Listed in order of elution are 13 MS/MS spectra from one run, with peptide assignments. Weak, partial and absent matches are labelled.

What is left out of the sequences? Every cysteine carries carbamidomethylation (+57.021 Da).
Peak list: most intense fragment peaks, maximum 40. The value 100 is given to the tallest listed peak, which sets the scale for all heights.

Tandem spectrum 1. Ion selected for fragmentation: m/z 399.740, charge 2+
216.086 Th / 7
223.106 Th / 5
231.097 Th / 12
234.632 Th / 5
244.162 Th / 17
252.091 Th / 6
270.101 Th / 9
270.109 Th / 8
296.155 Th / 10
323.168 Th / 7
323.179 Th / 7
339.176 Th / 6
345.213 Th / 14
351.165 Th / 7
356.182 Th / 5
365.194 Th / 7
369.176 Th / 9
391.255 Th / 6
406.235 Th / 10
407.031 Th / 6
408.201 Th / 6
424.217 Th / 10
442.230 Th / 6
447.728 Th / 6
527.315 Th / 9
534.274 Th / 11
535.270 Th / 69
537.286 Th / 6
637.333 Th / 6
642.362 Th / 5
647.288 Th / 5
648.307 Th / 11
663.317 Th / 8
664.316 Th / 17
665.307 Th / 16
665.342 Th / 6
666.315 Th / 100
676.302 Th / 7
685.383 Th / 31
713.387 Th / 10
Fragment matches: {"y(2) +PK": 244.162, "y(3) +T": 345.213, "y(5) +T(-h2o)V": 527.315, "y(7) +SA": 685.383}
Call: ISAT(-h2o)VTPK (very low)
Measured neutral mass: 797.465 Da

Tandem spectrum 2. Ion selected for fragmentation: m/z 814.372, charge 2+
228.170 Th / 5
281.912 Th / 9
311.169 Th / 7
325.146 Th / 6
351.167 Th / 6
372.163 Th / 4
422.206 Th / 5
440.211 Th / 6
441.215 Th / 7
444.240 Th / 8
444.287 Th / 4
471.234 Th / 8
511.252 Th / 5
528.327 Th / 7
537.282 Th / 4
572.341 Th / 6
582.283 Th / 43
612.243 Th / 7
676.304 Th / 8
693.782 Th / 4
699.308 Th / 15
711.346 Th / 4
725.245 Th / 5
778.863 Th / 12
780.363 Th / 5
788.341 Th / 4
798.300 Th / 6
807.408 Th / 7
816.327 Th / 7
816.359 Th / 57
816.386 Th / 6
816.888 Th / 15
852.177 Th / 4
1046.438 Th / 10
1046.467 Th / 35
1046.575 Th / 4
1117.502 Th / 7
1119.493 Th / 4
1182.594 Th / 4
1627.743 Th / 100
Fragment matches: {"y(6)": 676.304, "y(10)": 1046.467, "y(11) +A": 1117.502, "y(16)++": 778.863, "b(4)": 311.169, "b(5) +E": 440.211, "b(6) +A": 511.252, "b(7) +A": 582.283, "y(2)-H2O": 228.170, "b(5)-H2O": 422.206, "p": 1627.743}
Call: APAAEAAPASDDGEEVK (high)
Calculated monoisotopic mass: 1626.7373 Da; Measured neutral mass: 1626.729 Da; Order not fixed by the main ion series: P2-A4, P8-D11, D12-K17

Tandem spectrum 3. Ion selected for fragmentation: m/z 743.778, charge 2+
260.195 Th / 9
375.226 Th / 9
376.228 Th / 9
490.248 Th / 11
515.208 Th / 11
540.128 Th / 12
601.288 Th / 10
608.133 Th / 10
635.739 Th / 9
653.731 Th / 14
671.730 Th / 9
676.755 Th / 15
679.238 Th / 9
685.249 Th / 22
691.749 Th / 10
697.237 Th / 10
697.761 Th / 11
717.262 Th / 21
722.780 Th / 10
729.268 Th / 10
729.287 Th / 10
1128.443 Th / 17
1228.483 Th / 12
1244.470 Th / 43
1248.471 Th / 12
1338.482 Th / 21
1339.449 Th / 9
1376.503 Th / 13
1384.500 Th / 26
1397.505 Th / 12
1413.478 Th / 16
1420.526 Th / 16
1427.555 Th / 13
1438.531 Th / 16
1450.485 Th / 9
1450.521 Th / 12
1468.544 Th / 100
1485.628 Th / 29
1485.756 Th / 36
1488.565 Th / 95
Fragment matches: {"y(2) +LK": 260.195, "y(3) +D": 375.226, "y(4) +D": 490.248, "y(10)": 1128.443, "b(5)": 515.208}
Call: NEDGVSVNEDDLK + an iron(III) ion in place of three protons (+52.911 Da) (site open) (low)
Measured neutral mass: 1485.541 Da

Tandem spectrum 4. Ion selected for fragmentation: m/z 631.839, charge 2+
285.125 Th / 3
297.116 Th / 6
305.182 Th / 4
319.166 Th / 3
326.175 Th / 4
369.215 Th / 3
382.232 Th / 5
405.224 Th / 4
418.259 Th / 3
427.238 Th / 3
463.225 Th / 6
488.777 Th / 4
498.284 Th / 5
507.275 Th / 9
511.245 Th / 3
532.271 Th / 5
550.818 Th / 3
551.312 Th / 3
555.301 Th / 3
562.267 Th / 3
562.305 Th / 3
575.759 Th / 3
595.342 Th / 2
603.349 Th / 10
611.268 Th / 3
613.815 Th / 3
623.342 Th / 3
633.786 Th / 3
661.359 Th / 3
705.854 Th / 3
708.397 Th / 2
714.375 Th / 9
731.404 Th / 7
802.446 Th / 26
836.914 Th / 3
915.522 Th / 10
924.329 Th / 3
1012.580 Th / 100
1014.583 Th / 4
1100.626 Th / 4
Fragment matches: {"y(3) +TGK": 305.182, "y(4) +L": 418.259, "y(6) +GQ": 603.349, "y(7) +Q": 731.404, "y(8) +A": 802.446, "y(9) +L": 915.522, "y(10) +P": 1012.580, "b(5)": 532.271, "y(7)-NH3": 714.375, "y(10)-NH3++": 498.284, "internal SPLA": 369.215}
Call: YSPLAQGQLTGK (very high)
Calculated monoisotopic mass: 1261.6667 Da; Measured neutral mass: 1261.663 Da; Order not fixed by the main ion series: Y1-S2, G7-Q8, T10-K12

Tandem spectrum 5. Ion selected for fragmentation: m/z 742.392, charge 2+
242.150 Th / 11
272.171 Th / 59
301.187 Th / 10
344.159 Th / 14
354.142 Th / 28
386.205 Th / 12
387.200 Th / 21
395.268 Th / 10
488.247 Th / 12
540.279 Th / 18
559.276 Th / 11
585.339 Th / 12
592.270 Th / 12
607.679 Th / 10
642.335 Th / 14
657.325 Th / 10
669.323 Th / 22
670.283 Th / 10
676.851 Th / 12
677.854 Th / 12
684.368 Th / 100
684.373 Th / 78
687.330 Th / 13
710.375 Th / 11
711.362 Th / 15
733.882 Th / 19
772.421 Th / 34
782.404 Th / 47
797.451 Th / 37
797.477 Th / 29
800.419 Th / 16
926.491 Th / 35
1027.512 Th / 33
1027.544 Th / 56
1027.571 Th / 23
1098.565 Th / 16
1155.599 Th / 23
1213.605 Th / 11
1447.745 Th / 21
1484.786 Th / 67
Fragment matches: {"y(2) +PR": 272.171, "y(3) +D": 387.200, "y(4) +T": 488.247, "y(6) +PV": 684.368, "y(7) +L": 797.451, "y(8) +E": 926.491, "y(9) +T": 1027.544, "y(10) +A": 1098.565, "y(11) +G": 1155.599, "y(12)++ +Q": 642.335, "b(4)": 386.205, "b(7) +ATE": 687.330, "b(8) +L": 800.419, "y(13)-H2O++": 676.851, "b(6)-H2O": 540.279, "b(7)-H2O": 669.323, "b(8)-H2O": 782.404, "a(3)": 301.187, "a(8)": 772.421, "p-NH3++": 733.882, "internal SQGA": 344.159}
Call: LSQGATELPVTDPR (very high)
Calculated monoisotopic mass: 1482.7678 Da; Measured neutral mass: 1482.769 Da; Order not fixed by the main ion series: L1-S2, P9-V10, P13-R14

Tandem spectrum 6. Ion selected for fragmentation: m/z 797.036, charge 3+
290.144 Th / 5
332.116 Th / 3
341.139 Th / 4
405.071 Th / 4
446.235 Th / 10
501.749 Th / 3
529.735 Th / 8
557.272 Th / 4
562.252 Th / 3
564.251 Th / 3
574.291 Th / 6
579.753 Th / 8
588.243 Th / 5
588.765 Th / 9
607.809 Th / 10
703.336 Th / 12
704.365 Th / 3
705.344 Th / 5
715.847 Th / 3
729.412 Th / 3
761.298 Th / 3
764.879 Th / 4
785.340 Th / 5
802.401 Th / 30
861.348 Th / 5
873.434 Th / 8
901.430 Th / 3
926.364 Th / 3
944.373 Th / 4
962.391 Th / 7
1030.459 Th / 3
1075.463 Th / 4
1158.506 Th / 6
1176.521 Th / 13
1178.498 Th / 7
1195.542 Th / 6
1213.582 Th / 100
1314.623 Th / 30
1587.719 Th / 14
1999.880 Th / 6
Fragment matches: {"y(2) +DR": 290.144, "y(4) +GV": 446.235, "y(5) +Q": 574.291, "y(6) +E": 703.336, "y(7) +V": 802.401, "y(8) +A": 873.434, "y(11) +PDQ": 1213.582, "y(12) +T": 1314.623, "y(14)++ +TL": 764.879, "y(17)++ +N(deam)GT": 901.430, "b(5)": 588.243, "b(8) +N(deam)GT": 861.348, "b(9) +T": 962.391, "b(10) +L": 1075.463, "b(11) +T": 1176.521, "b(15)": 1587.719, "y(5)-NH3": 557.272, "y(13)-H2O++": 705.344, "b(9)-H2O": 944.373, "b(11)-H2O": 1158.506}
Call: AMEQQN(deam)GTTLTPDQAVEQGVDR (high)
Calculated monoisotopic mass: 2388.0863 Da; Measured neutral mass: 2388.086 Da; Order not fixed by the main ion series: A1-Q5, N6-T8, P12-Q14, G19-V20, D21-R22

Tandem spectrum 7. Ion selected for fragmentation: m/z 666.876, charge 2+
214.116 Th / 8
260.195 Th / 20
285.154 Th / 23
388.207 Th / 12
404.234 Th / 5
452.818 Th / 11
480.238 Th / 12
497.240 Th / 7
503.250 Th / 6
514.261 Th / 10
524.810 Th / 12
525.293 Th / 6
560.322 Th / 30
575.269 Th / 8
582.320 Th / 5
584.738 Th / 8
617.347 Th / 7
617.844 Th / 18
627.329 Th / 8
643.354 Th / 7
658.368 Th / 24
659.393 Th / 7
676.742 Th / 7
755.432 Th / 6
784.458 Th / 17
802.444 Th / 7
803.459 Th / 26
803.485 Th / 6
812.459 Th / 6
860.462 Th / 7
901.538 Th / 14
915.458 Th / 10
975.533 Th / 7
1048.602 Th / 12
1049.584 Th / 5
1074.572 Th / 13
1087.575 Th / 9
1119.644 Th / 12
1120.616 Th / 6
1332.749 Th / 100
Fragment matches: {"y(2) +LK": 260.195, "y(5) +DEL": 617.347, "y(8) +VGK": 901.538, "y(9) +F": 1048.602, "y(9)++": 524.810, "y(10) +A": 1119.644, "y(10)++": 560.322, "b(2) +VN": 214.116, "b(3) +A": 285.154, "y(7)-H2O": 784.458, "b(5)-NH3": 514.261, "p-NH3++": 658.368, "p": 1332.749}
Call: VNAFVGKDELLK (moderate)
Measured neutral mass: 1331.737 Da

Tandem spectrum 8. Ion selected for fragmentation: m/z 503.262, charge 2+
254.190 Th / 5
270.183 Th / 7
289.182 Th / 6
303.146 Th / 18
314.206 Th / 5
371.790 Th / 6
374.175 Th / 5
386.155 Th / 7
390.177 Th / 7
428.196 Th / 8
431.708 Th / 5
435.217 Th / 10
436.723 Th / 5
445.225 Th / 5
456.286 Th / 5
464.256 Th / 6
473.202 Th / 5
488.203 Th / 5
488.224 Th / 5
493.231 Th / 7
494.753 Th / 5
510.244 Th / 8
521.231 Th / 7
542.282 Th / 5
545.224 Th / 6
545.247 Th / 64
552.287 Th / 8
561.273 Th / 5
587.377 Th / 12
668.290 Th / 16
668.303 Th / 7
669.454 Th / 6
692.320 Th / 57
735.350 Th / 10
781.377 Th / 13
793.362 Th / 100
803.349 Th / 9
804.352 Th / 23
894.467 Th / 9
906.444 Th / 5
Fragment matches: {"y(2) +FH": 303.146, "y(3) +A": 374.175, "y(4) +N": 488.224, "y(5) +G": 545.247, "y(6) +F": 692.320, "y(7) +T": 793.362, "y(8) +L": 906.444, "b(3) +VLT": 314.206, "p-NH3++": 494.753, "internal FGNA": 390.177}
Call: VLTFGNAFH (very high)
Calculated monoisotopic mass: 1004.5080 Da; Measured neutral mass: 1004.509 Da; Order not fixed by the main ion series: F8-H9

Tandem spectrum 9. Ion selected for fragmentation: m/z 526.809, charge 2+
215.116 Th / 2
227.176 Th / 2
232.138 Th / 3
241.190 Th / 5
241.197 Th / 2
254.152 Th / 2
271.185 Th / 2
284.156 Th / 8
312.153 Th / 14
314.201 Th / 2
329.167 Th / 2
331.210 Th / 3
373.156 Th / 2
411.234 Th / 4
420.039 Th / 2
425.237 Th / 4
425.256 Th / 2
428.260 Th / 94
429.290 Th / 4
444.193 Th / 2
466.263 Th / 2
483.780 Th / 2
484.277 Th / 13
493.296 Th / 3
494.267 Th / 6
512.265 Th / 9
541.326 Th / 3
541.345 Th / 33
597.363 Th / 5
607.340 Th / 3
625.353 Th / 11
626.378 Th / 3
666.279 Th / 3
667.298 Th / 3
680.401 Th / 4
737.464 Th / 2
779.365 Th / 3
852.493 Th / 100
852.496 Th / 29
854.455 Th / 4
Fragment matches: {"y(2) +GR": 232.138, "y(3) +V": 331.210, "y(4) +P": 428.260, "y(5) +I": 541.345, "y(7) +T(-h2o)L": 737.464, "y(8) +D": 852.493, "b(5)": 512.265, "b(6) +I": 625.353, "y(2)-NH3": 215.116, "y(4)-NH3": 411.234, "b(5)-H2O": 494.267, "b(6)-H2O": 607.340, "a(5)": 484.277, "internal LI": 227.176, "internal IDT(-h2o)": 312.153, "internal IDT(-h2o)L": 425.237}
Call: SIDT(-h2o)LIPVGR (moderate) or SID(-h2o)TLIPVGR (very low)
These differ only in where the modification sits.
Measured neutral mass: 1051.603 Da

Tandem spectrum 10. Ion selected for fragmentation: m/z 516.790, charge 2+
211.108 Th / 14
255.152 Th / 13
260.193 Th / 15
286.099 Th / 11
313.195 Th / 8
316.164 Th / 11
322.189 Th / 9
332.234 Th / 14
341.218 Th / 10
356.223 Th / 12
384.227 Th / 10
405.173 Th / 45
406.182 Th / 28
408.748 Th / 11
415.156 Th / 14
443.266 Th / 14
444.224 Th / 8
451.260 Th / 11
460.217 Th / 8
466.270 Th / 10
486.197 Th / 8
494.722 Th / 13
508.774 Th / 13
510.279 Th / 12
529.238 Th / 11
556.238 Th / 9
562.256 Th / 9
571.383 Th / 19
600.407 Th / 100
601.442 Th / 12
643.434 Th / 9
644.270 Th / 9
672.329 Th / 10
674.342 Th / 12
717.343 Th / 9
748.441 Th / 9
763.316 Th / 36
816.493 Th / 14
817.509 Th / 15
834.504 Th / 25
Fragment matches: {"y(2) +LK": 260.193, "y(5) +VQI": 600.407, "y(7) +SF": 834.504, "b(3) +T(-h2o)DS": 286.099, "y(7)-H2O": 816.493, "y(7)-H2O++": 408.748, "y(8)-H2O++": 466.270, "b(4)-H2O": 415.156, "internal VQI": 341.218}
Call: T(-h2o)DSFVQILK (very low) or TD(-h2o)SFVQILK (very low) or TDS(-h2o)FVQILK (very low)
These differ only in where the modification sits.
Measured neutral mass: 1031.565 Da

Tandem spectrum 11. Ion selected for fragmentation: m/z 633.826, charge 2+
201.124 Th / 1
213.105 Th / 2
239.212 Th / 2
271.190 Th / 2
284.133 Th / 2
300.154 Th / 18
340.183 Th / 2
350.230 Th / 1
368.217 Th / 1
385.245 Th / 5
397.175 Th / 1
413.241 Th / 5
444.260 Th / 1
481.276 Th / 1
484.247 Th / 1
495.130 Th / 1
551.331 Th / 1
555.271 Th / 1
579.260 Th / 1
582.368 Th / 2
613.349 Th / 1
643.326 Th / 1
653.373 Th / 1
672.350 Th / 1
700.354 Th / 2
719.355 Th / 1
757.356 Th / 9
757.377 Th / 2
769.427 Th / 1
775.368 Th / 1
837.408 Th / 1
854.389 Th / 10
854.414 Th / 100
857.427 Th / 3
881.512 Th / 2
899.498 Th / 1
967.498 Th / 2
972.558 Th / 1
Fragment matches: {"y(5)": 643.326, "y(6) +G": 700.354, "y(7) +G": 757.356, "y(8) +P": 854.414, "y(9) +I": 967.498, "y(9)++": 484.247, "b(3) +ADL": 300.154, "b(4) +I": 413.241, "a(4)": 385.245, "internal PGGGYF": 579.260}
Call: ADLIPGGGYFTR (high)
Calculated monoisotopic mass: 1265.6404 Da; Measured neutral mass: 1265.637 Da; Order not fixed by the main ion series: A1-L3, G8-R12

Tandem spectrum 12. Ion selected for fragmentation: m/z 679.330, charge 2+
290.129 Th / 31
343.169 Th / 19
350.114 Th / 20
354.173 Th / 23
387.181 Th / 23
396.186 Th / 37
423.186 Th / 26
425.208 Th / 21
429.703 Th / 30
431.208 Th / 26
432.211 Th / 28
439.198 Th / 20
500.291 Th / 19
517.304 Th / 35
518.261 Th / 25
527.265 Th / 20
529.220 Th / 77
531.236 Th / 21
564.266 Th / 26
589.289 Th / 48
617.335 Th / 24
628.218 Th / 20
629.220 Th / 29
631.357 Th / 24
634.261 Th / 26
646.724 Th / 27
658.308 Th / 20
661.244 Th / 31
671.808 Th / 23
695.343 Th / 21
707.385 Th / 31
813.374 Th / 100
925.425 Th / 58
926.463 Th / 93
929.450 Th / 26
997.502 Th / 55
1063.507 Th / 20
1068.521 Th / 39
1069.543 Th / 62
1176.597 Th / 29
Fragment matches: {"y(4)": 529.220, "y(7) +AVN": 813.374, "y(8) +L": 926.463, "y(9) +A": 997.502, "y(10) +A": 1068.521, "b(3) +STT": 290.129, "b(5) +AA": 432.211, "b(11)": 1063.507, "b(12) +L": 1176.597}
Call: STTAALAVNPDLY plus a sodium ion in place of a proton (+21.982 Da), site not determined (high)
Measured neutral mass: 1356.645 Da

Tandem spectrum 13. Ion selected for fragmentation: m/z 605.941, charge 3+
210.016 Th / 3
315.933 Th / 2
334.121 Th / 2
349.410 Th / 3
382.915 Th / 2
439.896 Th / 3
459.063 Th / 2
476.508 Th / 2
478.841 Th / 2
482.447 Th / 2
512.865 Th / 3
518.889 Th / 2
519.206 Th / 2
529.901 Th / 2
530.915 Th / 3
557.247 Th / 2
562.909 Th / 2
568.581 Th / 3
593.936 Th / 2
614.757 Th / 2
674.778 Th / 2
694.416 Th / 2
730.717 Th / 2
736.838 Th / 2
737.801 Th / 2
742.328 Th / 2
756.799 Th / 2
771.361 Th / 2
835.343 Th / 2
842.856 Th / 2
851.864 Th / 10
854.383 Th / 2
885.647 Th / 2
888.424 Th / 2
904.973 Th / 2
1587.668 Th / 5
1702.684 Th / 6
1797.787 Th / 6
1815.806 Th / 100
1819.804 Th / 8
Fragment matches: {"y(13)++": 736.838, "y(14) +D": 1587.668, "y(14)+++": 529.901, "y(15)++ +D": 851.864, "y(15)-H2O++": 842.856, "p": 1815.806}
Call: LDDNQDLANFAATLEK + a calcium ion in place of two protons (+37.947 Da) (site open) (low)
Measured neutral mass: 1814.801 Da

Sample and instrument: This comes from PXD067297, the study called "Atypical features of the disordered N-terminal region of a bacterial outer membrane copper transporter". Organism of origin: Caulobacter vibrioides NA1000. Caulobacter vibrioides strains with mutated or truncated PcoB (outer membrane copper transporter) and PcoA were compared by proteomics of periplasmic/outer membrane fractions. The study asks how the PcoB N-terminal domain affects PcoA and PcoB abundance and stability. Recorded for this sample: strain: NA1000; medium: PYE. The enzyme used for digestion was trypsin. Run on timsTOF Pro.